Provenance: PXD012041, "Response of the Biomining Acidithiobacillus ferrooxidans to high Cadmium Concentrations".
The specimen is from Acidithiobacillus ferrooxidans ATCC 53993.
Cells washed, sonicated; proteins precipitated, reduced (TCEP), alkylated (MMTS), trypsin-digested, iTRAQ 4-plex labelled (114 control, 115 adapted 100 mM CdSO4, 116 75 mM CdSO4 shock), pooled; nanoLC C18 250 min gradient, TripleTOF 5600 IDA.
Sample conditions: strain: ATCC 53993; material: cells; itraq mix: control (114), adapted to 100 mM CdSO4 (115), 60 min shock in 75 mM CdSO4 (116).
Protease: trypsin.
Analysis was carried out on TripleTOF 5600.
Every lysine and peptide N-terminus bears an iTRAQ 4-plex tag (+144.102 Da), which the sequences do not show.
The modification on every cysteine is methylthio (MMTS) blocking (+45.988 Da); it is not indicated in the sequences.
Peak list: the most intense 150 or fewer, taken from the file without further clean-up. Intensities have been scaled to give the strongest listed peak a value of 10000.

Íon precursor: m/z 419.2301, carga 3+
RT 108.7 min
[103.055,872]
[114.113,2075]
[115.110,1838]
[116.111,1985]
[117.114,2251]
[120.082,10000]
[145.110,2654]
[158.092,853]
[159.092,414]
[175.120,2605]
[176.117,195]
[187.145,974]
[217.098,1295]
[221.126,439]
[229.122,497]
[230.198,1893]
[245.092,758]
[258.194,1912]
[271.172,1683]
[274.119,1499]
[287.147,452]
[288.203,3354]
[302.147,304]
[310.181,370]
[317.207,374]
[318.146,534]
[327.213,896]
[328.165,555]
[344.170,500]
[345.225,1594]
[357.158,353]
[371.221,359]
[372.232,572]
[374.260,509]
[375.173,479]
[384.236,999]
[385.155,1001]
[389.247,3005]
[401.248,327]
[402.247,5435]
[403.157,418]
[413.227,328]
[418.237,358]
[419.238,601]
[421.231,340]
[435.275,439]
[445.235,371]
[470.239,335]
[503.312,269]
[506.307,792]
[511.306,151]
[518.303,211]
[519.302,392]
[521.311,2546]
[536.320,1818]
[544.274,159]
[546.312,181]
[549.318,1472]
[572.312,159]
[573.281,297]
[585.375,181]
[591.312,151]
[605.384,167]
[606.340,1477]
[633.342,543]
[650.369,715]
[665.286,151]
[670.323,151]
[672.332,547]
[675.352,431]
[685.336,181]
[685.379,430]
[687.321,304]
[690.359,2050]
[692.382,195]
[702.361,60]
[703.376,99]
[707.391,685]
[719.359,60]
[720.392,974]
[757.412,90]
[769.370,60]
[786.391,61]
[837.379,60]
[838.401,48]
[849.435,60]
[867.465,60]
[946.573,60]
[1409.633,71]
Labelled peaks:
m/z 175.120: y1
m/z 288.203: y2
m/z 389.247: y3
m/z 536.320: y4
m/z 650.369: y5
m/z 707.391: y6
m/z 258.194: b1
m/z 345.225: b2
m/z 402.247: b3
m/z 549.318: b4
m/z 606.340: b5
m/z 720.392: b6
m/z 867.465: b7
m/z 158.092: y1-NH3
m/z 271.172: y2-NH3
m/z 372.232: y3-NH3
m/z 518.303: y4-H2O
m/z 519.302: y4-NH3
m/z 633.342: y5-NH3
m/z 690.359: y6-NH3
m/z 327.213: b2-H2O
m/z 384.236: b3-H2O
m/z 702.361: b6-H2O
m/z 849.435: b7-H2O
m/z 230.198: a1
m/z 374.260: a3
m/z 692.382: a6
m/z 413.227: prec-H2O³⁺
m/z 419.238: prec³⁺
m/z 120.082: imm(F)
m/z 145.110: cleaved tag
m/z 114.113: reporter
m/z 115.110: reporter
m/z 116.111: reporter
m/z 117.114: reporter
Matches:
* LSGFGNFTLR (very high)
Modified residues: only the fixed ones; Chemical formula: C55[13C]3H90N15[15N]O15; Monoisotopic mass: 1254.6843 Da; Error: -12.6 ppm; Explained intensity: 72%; Bond coverage: 9 of 9; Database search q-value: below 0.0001; Precursor neutral mass: 1254.668 Da